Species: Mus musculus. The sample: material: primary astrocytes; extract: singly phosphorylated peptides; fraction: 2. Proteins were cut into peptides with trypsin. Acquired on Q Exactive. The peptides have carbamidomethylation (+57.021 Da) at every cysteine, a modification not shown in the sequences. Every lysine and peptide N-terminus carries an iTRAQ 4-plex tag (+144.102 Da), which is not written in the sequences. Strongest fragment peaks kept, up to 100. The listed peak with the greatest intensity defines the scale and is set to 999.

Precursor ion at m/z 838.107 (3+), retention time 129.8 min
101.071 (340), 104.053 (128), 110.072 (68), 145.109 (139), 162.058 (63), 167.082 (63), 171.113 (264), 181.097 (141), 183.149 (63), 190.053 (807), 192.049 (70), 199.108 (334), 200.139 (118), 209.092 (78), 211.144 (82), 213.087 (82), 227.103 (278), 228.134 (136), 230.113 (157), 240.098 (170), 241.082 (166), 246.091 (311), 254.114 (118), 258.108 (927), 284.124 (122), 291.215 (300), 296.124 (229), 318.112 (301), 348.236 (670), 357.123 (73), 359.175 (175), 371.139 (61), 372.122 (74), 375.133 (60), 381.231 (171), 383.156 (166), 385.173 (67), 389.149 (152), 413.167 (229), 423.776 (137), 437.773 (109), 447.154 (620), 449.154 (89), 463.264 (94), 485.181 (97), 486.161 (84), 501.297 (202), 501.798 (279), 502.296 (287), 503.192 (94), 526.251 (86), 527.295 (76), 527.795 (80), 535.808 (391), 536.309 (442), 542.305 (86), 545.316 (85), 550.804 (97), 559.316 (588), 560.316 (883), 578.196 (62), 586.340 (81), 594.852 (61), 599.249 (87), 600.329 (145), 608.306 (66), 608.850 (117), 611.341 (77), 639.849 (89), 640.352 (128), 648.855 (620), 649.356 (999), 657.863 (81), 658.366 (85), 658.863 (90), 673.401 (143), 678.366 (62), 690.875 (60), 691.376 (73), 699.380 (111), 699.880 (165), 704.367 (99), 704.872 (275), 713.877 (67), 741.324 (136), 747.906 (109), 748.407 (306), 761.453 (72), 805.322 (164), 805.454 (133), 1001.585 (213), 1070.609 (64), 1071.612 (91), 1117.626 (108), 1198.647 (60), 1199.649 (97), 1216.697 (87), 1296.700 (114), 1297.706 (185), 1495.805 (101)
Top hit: KQFS(ph)LENVPEGELLPDGK 0.99
PTMs: phosphorylation on S4
Formula: C101[13C]9H179N25[15N]3O36P
Calculated monoisotopic mass: 2511.2987 Da
Cleavages seen: 7 of 17
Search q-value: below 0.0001
Source protein: NEDD4-binding protein 1 (N4bp1, Q6A037)
Location: 296-313
Measured neutral mass: 2511.299 Da
Order not fixed by the main ion series: K1-N7, P9-L13
Peaks accounted for: imm(Q) at 101.07, intact tag at 145.11, int PEG at 284.12, y1 at 291.22, y2 at 348.24, b4-H3PO4++ at 381.23, int PEGE at 413.17, b5-H3PO4++ at 437.77, y3 at 463.26, b6-H3PO4++ at 502.30, int PEGEL at 526.25, y4-H2O at 542.31, b7-H3PO4++ at 559.32, y4 at 560.32, b7++ at 608.31, b8-H3PO4++ at 608.85, y11-H2O++ at 640.35, y11++ at 649.36, y5 at 673.40, b4-H3PO4 at 761.45, prec-H3PO4+++ at 805.45, b7-H3PO4 at 1117.63, y10 at 1198.65, b8-H3PO4 at 1216.70, y11 at 1297.71